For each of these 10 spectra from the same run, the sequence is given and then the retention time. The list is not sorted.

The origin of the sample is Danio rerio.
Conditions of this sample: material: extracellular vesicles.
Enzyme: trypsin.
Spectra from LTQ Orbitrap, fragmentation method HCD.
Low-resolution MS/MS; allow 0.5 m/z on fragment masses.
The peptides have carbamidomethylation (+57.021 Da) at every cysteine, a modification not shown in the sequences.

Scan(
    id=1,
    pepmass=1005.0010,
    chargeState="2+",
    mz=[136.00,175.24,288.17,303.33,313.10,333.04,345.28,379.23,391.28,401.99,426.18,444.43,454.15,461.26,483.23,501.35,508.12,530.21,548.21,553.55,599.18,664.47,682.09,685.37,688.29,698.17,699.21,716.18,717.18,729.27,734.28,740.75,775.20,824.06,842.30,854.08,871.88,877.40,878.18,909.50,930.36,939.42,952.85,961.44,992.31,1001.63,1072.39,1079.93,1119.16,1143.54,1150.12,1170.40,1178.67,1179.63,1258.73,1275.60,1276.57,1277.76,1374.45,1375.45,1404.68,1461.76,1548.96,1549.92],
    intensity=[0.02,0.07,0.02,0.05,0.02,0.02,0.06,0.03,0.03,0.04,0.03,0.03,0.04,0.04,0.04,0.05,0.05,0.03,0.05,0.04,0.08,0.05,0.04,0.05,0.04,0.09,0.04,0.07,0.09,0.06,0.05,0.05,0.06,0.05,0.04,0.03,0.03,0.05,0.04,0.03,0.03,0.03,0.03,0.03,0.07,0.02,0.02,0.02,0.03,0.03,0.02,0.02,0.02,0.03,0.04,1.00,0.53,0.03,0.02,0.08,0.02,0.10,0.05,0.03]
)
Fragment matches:
* 175.24 = y1 +R
* 288.17 = y2 +I
* 345.28 = y3 +G
* 501.35 = y5 +GV
* 877.40 = y8 +QFT
* 992.31 = y9 +D
* 1178.67 = y11 +SV
* 1275.60 = y12 +P
* 1461.76 = y14 +SV
* 333.04 = b4
* 461.26 = b5 +Q
* 548.21 = b6 +S
* 734.28 = b8 +SV
* 426.18 = y4-18
* 483.23 = y5-18
* 1258.73 = y12-17
* 530.21 = b6-18
* 716.18 = b8-18
* 717.18 = b8-17
* 1276.57 = y12 13C
Best candidate: ASSSQSSVPSVDQFTGVGIR
Confidence: very strong
Other contenders: n/a
Elution time: 80.9 minutes

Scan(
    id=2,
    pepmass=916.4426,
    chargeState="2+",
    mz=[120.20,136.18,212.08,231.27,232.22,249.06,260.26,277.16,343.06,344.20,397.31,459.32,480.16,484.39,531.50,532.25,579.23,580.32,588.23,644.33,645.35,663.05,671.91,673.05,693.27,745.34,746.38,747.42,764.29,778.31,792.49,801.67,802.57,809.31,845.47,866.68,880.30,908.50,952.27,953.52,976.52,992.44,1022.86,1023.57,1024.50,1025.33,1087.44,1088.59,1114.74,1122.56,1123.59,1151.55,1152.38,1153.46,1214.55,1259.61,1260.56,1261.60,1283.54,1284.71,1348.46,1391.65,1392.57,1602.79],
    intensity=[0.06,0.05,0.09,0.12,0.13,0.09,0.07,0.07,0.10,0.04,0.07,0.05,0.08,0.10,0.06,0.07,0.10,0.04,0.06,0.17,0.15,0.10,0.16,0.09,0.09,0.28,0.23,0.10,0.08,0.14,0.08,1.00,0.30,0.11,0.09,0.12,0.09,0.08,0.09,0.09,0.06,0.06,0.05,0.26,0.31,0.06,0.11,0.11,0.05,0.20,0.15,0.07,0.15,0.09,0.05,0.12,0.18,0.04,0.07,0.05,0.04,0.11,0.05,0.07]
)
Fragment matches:
* 260.26 = y2 +IK
* 397.31 = y3 +H
* 484.39 = y4 +S
* 952.27 = y8
* 1023.57 = y9 +A
* 1122.56 = y10 +V
* 1259.61 = y11 +H
* 801.67 = y14(2+) +PNM
* 231.27 = b2 +TE
* 809.31 = b7
* 880.30 = b8 +A
* 1114.74 = b10 +SF
* 1348.46 = b12 +AY
* 693.27 = b6-17
* 792.49 = b7-17 or y14-18(2+)
* 120.20 = imm F
* 136.18 = imm Y
* 1123.59 = y10 13C
Best candidate: TEPNMHVASFAYSHIK
Confidence: very strong
Other contenders: n/a
Elution time: 61.7 minutes

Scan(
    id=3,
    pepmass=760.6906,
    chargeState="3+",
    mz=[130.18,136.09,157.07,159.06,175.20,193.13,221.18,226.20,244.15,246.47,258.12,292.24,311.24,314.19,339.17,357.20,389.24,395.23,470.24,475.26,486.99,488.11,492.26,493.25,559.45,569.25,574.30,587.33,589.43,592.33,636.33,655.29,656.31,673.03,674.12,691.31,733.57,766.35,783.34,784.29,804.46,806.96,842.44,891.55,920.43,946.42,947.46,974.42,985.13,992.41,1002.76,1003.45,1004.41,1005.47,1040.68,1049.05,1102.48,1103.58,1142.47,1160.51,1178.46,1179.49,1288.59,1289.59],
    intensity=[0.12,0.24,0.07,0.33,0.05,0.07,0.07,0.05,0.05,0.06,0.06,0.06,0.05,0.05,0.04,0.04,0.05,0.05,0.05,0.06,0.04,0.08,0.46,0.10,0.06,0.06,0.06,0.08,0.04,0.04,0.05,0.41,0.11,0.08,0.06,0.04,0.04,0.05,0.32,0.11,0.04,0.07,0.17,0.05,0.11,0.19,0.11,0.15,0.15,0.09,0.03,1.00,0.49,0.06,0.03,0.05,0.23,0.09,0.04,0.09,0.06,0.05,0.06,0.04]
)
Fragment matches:
* 175.20 = y1 +R
* 395.23 = y3 +GY
* 492.26 = y4 +P
* 655.29 = y5 +Y
* 783.34 = y6 +Q
* 946.42 = y7 +Y
* 1003.45 = y8 +G
* 1102.48 = y9 +V
* 1288.59 = y10 +W
* 244.15 = b3 +VGS
* 357.20 = b4 +I
* 587.33 = b6 +MV
* 992.41 = b10
* 1178.46 = b11 +W
* 475.26 = y4-17
* 766.35 = y6-17
* 339.17 = b4-18
* 470.24 = b5-18
* 569.25 = b6-18
* 974.42 = b10-18
* 1160.51 = b11-18
* 136.09 = imm Y
* 159.06 = imm W
* 493.25 = y4 13C
* 784.29 = y6 13C
* 947.46 = y7 13C
* 1004.41 = y8 13C
* 1103.58 = y9 13C
* 1179.49 = b11 13C
* 1289.59 = y10 13C
Best candidate: VGSIMVSCGTWVGYQYPGYR
Confidence: very strong
Other contenders: n/a
Elution time: 98.6 minutes

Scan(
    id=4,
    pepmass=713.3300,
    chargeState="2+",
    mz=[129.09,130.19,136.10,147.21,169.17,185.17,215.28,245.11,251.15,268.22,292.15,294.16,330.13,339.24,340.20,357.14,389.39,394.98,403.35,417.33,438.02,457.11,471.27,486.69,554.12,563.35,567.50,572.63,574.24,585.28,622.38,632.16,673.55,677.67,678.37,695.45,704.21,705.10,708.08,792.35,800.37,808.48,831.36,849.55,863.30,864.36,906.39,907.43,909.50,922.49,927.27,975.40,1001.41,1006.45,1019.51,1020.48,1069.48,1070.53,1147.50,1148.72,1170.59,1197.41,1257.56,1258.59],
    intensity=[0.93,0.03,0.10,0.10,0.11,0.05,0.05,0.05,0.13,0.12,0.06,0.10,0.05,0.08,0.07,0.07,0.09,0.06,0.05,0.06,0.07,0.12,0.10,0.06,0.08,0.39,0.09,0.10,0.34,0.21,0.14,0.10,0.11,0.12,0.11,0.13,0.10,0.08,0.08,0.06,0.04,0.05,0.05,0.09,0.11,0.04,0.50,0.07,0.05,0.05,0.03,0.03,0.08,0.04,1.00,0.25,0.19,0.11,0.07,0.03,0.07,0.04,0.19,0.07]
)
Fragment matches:
* 147.21 = y1 +K
* 294.16 = y2 +F
* 563.35 = y5 +PAT
* 678.37 = y6 +D
* 922.49 = y8 +DE
* 1019.51 = y9 +P
* 1147.50 = y10 +K
* 574.24 = y10(2+)
* 863.30 = b7
* 129.09 = y1-18
* 1001.41 = y9-18
* 251.15 = a2
* 704.21 = parent-18(2+)
* 136.10 = imm Y
* 864.36 = b7 13C
* 1020.48 = y9 13C
Best candidate: DYKPDEDPATFK
Confidence: very strong
Other contenders: n/a
Elution time: 41.4 minutes

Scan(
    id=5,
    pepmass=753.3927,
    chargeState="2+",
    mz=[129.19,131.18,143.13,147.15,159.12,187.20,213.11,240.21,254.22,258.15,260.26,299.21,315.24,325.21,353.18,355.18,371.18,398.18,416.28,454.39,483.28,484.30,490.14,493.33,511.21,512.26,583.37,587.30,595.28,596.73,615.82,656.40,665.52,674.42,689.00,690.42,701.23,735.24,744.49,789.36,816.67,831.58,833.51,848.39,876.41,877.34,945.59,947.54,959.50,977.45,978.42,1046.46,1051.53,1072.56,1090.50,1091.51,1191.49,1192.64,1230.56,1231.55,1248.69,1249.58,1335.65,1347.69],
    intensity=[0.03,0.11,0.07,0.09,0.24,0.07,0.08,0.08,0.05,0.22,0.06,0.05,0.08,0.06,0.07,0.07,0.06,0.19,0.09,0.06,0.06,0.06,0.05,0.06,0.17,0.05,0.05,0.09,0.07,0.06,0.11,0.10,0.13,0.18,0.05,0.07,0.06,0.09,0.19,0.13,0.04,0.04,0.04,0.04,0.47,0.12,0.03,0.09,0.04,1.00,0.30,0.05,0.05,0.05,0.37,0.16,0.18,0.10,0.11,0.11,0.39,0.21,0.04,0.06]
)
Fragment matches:
* 147.15 = y1 +K
* 260.26 = y2 +I
* 587.30 = y5 +NNV
* 674.42 = y6 +S
* 789.36 = y7 +D
* 876.41 = y8 +S
* 977.45 = y9 +T
* 1090.50 = y10 +L
* 1191.49 = y11 +T
* 1248.69 = y12 +G
* 1347.69 = y13 +V
* 159.12 = b2 +SA
* 258.15 = b3 +V
* 315.24 = b4 +G
* 416.28 = b5 +T
* 129.19 = y1-18
* 656.40 = y6-18
* 959.50 = y9-18
* 1072.56 = y10-18
* 1230.56 = y12-18
* 615.82 = y12-18(2+)
* 665.52 = y13-18(2+)
* 240.21 = b3-18
* 398.18 = b5-18
* 511.21 = b6-18
* 131.18 = a2
* 744.49 = parent-18(2+)
* 877.34 = y8 13C
* 978.42 = y9 13C
* 1091.51 = y10 13C
* 1192.64 = y11 13C
* 1249.58 = y12 13C
Best candidate: SAVGTLTSDSNNVIK
Confidence: very strong
Other contenders: n/a
Elution time: 56.9 minutes

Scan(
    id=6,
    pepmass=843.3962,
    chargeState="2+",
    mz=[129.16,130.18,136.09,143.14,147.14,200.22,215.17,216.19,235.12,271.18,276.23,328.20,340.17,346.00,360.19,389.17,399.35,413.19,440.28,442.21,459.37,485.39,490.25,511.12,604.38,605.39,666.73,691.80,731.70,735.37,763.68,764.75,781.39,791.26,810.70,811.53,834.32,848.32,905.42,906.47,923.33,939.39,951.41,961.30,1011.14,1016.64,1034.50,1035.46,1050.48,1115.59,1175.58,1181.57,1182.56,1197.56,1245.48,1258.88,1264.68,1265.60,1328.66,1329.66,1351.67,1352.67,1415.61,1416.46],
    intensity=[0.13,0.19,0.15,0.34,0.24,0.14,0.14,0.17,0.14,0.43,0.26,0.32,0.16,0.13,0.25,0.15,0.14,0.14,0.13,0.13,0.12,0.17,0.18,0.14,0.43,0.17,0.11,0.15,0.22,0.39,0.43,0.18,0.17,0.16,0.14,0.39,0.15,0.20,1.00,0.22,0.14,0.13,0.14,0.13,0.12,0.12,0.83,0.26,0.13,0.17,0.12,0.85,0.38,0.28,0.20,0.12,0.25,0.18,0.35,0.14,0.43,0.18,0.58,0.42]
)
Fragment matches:
* 147.14 = y1 +K
* 276.23 = y2 +E
* 389.17 = y3 +L
* 490.25 = y4 +T
* 604.38 = y5 +N
* 735.37 = y6 +M
* 848.32 = y7 +L
* 905.42 = y8 +G
* 1034.50 = y9 +E
* 1181.57 = y10 +F
* 1328.66 = y11 +M[Oxidation]
* 1415.61 = y12 +S
* 143.14 = b2 +AA
* 271.18 = b3 +Q
* 781.39 = b7
* 951.41 = b9 +GL
* 129.16 = y1-18
* 340.17 = b4-18
* 834.32 = parent-18(2+)
* 605.39 = y5 13C
* 906.47 = y8 13C
* 1035.46 = y9 13C
* 1182.56 = y10 13C
* 1329.66 = y11 13C
* 1416.46 = y12 13C
Best candidate: AAQSM[Oxidation]FEGLMNTLEK
Confidence: very strong
Other contenders: n/a
Elution time: 91.9 minutes

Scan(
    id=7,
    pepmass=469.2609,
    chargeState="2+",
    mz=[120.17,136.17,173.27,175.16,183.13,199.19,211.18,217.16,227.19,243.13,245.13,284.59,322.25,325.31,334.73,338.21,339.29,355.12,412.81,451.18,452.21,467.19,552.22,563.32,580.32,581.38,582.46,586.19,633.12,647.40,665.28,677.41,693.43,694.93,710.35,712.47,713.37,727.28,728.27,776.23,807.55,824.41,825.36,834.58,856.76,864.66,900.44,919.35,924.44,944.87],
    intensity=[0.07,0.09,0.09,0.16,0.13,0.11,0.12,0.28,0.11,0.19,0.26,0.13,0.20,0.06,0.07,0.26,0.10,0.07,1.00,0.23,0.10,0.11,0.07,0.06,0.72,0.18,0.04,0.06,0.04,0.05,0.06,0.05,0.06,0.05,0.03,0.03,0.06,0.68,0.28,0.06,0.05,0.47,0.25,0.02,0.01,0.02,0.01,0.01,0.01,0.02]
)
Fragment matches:
* 175.16 = y1 +R
* 338.21 = y2 +Y
* 467.19 = y3 +E
* 580.32 = y4 +L
* 727.28 = y5 +F
* 824.41 = y6 +P
* 412.81 = y6(2+)
* 211.18 = b2 +IP
* 563.32 = y4-17
* 710.35 = y5-17
* 807.55 = y6-17
* 183.13 = a2
* 120.17 = imm F
* 136.17 = imm Y
* 581.38 = y4 13C
* 728.27 = y5 13C
* 825.36 = y6 13C
Best candidate: IPFLEYR
Confidence: very strong
Other contenders: n/a
Elution time: 81.2 minutes

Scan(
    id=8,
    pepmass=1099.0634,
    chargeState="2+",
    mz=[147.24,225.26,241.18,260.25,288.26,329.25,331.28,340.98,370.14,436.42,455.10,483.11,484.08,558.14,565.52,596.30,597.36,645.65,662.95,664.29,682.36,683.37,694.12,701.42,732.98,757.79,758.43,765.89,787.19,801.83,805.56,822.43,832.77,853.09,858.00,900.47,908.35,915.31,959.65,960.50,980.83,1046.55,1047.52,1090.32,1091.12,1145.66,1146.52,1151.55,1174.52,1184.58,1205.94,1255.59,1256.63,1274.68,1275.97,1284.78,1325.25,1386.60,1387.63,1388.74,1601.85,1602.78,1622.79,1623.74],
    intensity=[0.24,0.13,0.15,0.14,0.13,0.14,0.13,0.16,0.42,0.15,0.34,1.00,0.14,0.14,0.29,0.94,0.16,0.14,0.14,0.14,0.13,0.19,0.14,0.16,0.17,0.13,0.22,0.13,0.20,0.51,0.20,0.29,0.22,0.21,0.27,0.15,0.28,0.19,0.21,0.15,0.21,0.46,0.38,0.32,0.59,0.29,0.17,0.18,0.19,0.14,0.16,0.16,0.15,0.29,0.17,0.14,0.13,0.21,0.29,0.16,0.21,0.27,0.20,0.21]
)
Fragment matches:
* 147.24 = y1 +K
* 260.25 = y2 +L
* 331.28 = y3 +A
* 822.43 = y7
* 959.65 = y8 +H
* 1046.55 = y9 +S
* 1145.66 = y10 +V
* 694.12 = y12(2+) +IQ
* 1601.85 = y14 +SQ
* 801.83 = y14(2+)
* 858.00 = y15(2+) +L
* 241.18 = b2 +[Gln->pyro-Glu]-QE
* 370.14 = b3 +E
* 483.11 = b4 +L
* 596.30 = b5 +L
* 683.37 = b6 +S
* 1151.55 = b10
* 1090.32 = parent-18(2+)
* 484.08 = b4 13C
* 597.36 = b5 13C
* 960.50 = y8 13C
* 1047.52 = y9 13C
* 1146.52 = y10 13C
Best candidate: [Gln->pyro-Glu]-QEELLSQIQVSHQEFSALK
Confidence: very strong
Other contenders: n/a
Elution time: 109.4 minutes

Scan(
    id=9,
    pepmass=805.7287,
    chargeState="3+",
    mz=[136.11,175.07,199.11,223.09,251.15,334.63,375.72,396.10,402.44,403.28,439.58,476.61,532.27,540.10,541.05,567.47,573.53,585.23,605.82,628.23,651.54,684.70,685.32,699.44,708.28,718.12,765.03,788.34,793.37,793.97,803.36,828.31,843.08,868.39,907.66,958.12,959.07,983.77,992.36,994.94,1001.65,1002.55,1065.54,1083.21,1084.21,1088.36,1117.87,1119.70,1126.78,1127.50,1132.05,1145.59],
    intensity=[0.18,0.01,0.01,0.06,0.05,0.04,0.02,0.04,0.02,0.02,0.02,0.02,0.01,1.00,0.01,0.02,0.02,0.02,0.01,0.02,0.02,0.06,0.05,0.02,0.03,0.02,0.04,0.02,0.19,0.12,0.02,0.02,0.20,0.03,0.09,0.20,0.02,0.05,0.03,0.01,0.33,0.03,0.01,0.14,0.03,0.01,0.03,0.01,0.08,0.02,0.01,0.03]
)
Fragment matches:
* 1145.59 = y12
* 708.28 = y14(2+) +NR
* 765.03 = y15(2+) +L
* 793.37 = y16(2+) +G
* 843.08 = y17(2+) +V
* 907.66 = y18(2+) +E
* 958.12 = y19(2+) +T
* 1001.65 = y20(2+) +S
* 1083.21 = y21(2+) +Y
* 1126.78 = y22(2+) +S
* 251.15 = b2 +YS
* 684.70 = b12(2+)
* 699.44 = y14-18(2+)
* 396.10 = b3-18
* 223.09 = a2
* 136.11 = imm Y
Best candidate: YSYSTEVGLNRPTGSPGGNVGFR
Confidence: very strong
Other contenders: n/a
Elution time: 66.6 minutes

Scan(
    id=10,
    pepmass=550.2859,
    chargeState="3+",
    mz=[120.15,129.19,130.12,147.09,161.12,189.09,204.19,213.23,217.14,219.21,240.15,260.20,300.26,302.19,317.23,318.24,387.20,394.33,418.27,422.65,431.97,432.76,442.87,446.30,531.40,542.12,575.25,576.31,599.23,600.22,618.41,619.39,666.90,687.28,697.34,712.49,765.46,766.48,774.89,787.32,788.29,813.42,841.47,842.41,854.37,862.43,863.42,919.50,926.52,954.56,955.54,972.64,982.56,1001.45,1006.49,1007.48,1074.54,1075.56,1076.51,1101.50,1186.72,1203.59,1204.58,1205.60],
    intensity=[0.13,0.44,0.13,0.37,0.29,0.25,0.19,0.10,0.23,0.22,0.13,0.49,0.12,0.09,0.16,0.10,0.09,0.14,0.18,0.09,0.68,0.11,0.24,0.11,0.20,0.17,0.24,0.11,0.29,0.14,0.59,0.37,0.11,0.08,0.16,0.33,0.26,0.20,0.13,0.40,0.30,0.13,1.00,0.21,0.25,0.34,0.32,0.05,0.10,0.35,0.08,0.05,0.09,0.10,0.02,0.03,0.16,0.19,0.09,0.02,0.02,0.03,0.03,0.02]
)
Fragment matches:
* 147.09 = y1 +K
* 204.19 = y2 +G
* 317.23 = y3 +I
* 418.27 = y4 +T
* 531.40 = y5 +L
* 618.41 = y6 +S
* 765.46 = y7 +F
* 862.43 = y8 +P
* 431.97 = y8(2+)
* 1074.54 = y10 +PD
* 1203.59 = y11 +E
* 774.89 = y14(2+) +SEK
* 189.09 = b2 +TS
* 446.30 = b4 +EK
* 575.25 = b5 +E
* 787.32 = b7 +PD
* 394.33 = b7(2+)
* 442.87 = b8(2+) +P
* 129.19 = y1-18
* 1186.72 = y11-17
* 1101.50 = b10-17
* 161.12 = a2
* 120.15 = imm F
* 576.31 = b5 13C
Best candidate: TSEKEPDPFSLTIGK
Confidence: very strong
Other contenders: n/a
Elution time: 73.3 minutes